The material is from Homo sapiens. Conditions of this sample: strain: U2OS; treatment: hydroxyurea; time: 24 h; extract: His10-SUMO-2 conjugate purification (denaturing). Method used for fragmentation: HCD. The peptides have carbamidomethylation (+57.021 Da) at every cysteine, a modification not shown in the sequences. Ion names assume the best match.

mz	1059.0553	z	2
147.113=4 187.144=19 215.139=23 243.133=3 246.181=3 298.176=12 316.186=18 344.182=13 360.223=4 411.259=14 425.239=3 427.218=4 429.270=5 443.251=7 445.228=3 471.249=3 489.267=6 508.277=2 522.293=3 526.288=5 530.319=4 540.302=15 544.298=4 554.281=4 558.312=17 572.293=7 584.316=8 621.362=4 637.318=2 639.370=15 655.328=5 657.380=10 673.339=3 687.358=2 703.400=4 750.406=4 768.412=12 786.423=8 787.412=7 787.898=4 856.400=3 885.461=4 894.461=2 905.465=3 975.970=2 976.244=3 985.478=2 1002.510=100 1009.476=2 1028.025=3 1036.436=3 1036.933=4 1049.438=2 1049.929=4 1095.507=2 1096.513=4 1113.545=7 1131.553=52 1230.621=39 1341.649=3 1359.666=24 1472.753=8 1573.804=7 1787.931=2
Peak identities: y9 at 1002.510, y10 at 1131.553, y11 at 1230.621, y12 at 1359.666, int. TI at 215.139, int. TI-CO at 187.144, int. TIT at 316.186, int. TLE at 344.182, int. TIT-H2O at 298.176, y13 at 1472.753, y14 at 1573.804, int. TLEV at 443.251, y10-H2O at 1113.545, y4 at 489.267, int. TITL at 429.270, y16-H2O++ at 885.461, y1 at 147.113, y6 at 703.400, y3 at 360.223, int. LE at 243.133, y12-H2O at 1341.649, y8 at 905.465, int. LEVE at 471.249, y2 at 246.181, y16++ at 894.461, y9-NH3 at 985.478, y16 at 1787.931
Best hit: [Carbamyl]-TGKTITLEVEPSDTIENVK
How sure: fairly confident
Other contenders: TGK[Carbamyl]TITLEVEPSDTIENVK (doubtful)
These differ only in where the modification sits.
Formula: C90H153N23O35
Calculated mass: 2116.0899 Da
Error: +2.9 ppm
Matched intensity: 66%
Backbone bonds with an ion: 13 of 18
Observed mass: 2116.096 Da